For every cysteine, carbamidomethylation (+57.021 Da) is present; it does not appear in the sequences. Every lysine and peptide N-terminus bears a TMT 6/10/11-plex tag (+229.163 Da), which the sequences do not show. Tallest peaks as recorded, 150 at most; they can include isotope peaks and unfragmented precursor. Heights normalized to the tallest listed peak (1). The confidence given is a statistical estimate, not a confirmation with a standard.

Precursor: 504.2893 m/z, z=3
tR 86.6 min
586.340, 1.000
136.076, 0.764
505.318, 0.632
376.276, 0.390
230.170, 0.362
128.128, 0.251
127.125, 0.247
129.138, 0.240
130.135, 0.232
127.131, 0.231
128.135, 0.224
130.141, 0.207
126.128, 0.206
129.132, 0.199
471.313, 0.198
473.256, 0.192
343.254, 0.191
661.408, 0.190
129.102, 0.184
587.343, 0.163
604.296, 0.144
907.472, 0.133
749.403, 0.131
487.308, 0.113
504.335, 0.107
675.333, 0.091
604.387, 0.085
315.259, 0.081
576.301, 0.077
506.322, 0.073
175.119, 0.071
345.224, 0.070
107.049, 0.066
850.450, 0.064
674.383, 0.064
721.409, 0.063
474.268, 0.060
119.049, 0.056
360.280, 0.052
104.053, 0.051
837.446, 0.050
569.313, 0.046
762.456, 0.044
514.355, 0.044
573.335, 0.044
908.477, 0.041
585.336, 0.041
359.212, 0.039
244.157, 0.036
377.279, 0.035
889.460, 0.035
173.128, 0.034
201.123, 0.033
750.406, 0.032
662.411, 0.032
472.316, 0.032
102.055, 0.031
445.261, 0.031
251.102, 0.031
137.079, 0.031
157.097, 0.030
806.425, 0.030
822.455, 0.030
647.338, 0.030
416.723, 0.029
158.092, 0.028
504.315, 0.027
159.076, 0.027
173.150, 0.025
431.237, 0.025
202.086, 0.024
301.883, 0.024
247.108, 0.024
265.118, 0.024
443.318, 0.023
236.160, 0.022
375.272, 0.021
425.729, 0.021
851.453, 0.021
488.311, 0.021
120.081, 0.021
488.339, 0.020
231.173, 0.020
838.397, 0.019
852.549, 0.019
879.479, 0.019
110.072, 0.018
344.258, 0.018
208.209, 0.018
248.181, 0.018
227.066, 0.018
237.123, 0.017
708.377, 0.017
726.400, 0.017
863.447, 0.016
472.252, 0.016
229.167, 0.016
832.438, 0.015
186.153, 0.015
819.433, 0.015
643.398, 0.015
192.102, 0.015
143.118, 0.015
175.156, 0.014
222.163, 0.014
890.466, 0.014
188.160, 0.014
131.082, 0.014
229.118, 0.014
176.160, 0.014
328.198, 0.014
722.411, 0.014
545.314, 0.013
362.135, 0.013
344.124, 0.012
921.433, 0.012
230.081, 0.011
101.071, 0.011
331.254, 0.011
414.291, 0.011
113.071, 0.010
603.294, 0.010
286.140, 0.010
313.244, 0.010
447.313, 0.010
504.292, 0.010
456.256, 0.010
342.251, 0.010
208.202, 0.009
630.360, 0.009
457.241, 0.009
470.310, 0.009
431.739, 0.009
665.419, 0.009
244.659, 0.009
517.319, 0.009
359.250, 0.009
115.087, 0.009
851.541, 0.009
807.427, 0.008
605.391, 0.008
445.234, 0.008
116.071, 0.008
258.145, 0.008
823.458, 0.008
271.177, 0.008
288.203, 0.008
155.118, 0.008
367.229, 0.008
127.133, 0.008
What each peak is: [(376.28, "y1"), (604.39, "y3"), (661.41, "y4"), (762.46, "y5"), (343.25, "b1"), (471.31, "b2"), (586.34, "b3"), (749.40, "b4"), (850.45, "b5"), (907.47, "b6"), (359.25, "y1-NH3"), (487.31, "y2-H2O"), (244.16, "y2-H2O²⁺"), (643.40, "y4-H2O"), (569.31, "b3-NH3"), (832.44, "b5-H2O"), (889.46, "b6-H2O"), (315.26, "a1"), (443.32, "a2"), (721.41, "a4"), (822.46, "a5"), (879.48, "a6"), (504.29, "precursor³⁺"), (129.10, "int GV-CO"), (131.08, "int TG-CO"), (157.10, "int GV"), (159.08, "int TG"), (201.12, "int VE-CO"), (229.12, "int VE"), (237.12, "int YT-CO"), (247.11, "int YT-H2O"), (258.15, "int TGV"), (265.12, "int YT"), (286.14, "int GVE"), (101.07, "imm Q"), (102.06, "imm E"), (136.08, "imm Y"), (230.17, "tag ion"), (126.13, "tag reporter"), (127.13, "tag reporter"), (127.13, "tag reporter"), (127.13, "tag reporter"), (128.13, "tag reporter"), (128.14, "tag reporter"), (129.13, "tag reporter"), (129.14, "tag reporter"), (130.14, "tag reporter"), (130.14, "tag reporter"), (137.08, "imm Y+i"), (231.17, "tag ion+i"), (244.66, "y2-H2O²⁺+i"), (344.26, "b1+i"), (377.28, "y1+i"), (472.32, "b2+i"), (488.31, "y2-H2O+i"), (587.34, "b3+i"), (605.39, "y3+i"), (662.41, "y4+i"), (722.41, "a4+i"), (750.41, "b4+i"), (823.46, "a5+i"), (851.45, "b5+i"), (890.47, "b6-H2O+i"), (908.48, "b6+i")]
Match: LQDYTGVEK (near certain)
PTMs: only the fixed ones | Elemental formula: C62[13C]8H113N13[15N]2O21 | Precursor error: +1.1 ppm | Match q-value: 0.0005 | Taxon: Mus musculus | Measured neutral mass: 1509.846 Da

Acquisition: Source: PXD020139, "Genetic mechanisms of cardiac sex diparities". Sample organism: Mus musculus. Experimental condition: material: heart; mixed conditions: sexes and strains or genotypes in one TMT set; fraction: 3. The peptides come from proteins digested with trypsin. Instrument used: Q Exactive HF. Fragmentation used: HCD.